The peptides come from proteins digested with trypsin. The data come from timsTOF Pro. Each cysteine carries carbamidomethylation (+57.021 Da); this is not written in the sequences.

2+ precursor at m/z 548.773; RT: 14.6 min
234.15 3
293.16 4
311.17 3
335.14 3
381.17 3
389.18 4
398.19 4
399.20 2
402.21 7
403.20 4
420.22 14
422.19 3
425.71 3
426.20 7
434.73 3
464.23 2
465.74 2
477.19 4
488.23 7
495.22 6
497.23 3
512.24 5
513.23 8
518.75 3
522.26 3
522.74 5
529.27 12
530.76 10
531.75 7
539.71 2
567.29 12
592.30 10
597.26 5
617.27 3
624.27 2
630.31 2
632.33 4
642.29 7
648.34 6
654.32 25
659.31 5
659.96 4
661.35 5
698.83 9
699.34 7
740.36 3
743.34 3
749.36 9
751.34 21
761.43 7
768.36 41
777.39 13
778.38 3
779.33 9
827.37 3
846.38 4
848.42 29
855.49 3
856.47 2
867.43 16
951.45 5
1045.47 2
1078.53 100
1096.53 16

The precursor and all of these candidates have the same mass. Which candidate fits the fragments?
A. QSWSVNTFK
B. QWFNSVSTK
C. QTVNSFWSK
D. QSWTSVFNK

(C)
How many b and y ions does each candidate match? 0 for A, 0 for B, 6 for C and 0 for D.

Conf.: secure
Explained peaks: y6 (768.36) | y5 (654.32) | y6-NH3 (751.34) | y7 (867.43) | y3 (420.22) | y4 (567.29) | b5-NH3 (513.23) | y3-H2O (402.21) | b4-NH3 (426.20) | b5-H2O (512.24) | y8-NH3 (951.45) | b6-H2O (659.31) | y3-NH3 (403.20) | b7-NH3 (846.38) | y7-NH3++ (425.71) | y2 (234.15) | b3-H2O (311.17)